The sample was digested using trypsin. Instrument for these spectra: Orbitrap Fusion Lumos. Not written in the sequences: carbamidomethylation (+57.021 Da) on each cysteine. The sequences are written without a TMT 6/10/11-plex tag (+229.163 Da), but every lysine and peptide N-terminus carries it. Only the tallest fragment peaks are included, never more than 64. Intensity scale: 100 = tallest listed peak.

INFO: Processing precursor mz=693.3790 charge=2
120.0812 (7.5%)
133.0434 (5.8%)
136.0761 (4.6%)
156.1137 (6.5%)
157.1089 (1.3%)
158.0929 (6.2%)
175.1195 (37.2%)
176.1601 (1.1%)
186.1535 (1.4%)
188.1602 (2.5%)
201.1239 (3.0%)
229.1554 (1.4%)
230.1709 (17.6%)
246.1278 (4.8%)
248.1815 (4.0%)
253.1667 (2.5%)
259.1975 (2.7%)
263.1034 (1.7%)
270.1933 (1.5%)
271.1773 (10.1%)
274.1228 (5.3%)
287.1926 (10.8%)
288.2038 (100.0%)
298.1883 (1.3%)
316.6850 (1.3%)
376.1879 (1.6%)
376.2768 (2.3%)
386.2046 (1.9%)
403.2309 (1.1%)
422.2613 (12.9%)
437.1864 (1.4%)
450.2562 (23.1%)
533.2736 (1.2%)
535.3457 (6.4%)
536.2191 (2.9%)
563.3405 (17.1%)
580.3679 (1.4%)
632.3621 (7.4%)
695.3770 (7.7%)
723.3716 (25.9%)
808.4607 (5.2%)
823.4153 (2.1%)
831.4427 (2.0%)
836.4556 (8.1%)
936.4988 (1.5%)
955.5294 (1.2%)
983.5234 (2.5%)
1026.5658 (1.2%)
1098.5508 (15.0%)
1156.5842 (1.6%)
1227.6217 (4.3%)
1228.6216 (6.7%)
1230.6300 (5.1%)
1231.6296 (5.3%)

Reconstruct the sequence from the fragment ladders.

The neutral mass of the precursor (m/z 693.3790, 2+) is 1384.743 Da.

y series from the C-terminal end, starting value H2O + H+ (19.018):
y1 175.1195: +156.1017 = R
y2 288.2038: +113.0843 = L/I
y3 403.2309: +115.0271 = D
y 823.4153: +420.1844 = residues left unassigned
y 936.4988: +113.0835 = L/I
Last y -> MH+ (whole peptide): 449.25 = a gap consistent with G + Y, after taking off the terminal +229.16

Take a proton (1.007) as the start and read the b series from the N-terminus:
b1 287.1926: +286.1853 = G with the terminal +229.16
b2 450.2562: +163.0636 = Y
b3 563.3405: +113.0843 = L/I
b4 723.3716: +160.0311 = C(+57.02)
b5 836.4556: +113.0840 = L/I
b6 983.5234: +147.0678 = F
b7 1098.5508: +115.0274 = D
Step from the last b ion to MH+ less water: 269.19 = a gap consistent with L/I + R

GYICIFDIR is the matched peptide, and its calculated mass is 1384.738 Da. Caveat: nothing in these steps tells L from I.

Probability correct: 99%
Identified fragments:
| m/z | ion |
|---|---|
| 120.0812 | Imm-F |
| 133.0434 | Imm-C(cam) |
| 136.0761 | Imm-Y |
| 157.1089 | y1-H2O |
| 158.0929 | y1-NH3 |
| 175.1195 | y1 |
| 230.1709 | intact tag |
| 246.1278 | IC-CO internal |
| 259.1975 | a1 |
| 263.1034 | FD internal |
| 270.1933 | y2-H2O |
| 271.1773 | y2-NH3 |
| 274.1228 | IC internal |
| 287.1926 | b1 |
| 288.2038 | y2 |
| 376.1879 | IFD internal |
| 386.2046 | y3-NH3 |
| 403.2309 | y3 |
| 422.2613 | a2 |
| 437.1864 | YIC internal |
| 450.2562 | b2 |
| 533.2736 | y4-NH3 |
| 535.3457 | a3 |
| 536.2191 | CIFD internal |
| 563.3405 | b3 |
| 695.3770 | a4 |
| 723.3716 | b4 |
| 808.4607 | a5 |
| 823.4153 | y6 |
| 836.4556 | b5 |
| 936.4988 | y7 |
| 955.5294 | a6 |
| 983.5234 | b6 |
| 1098.5508 | b7 |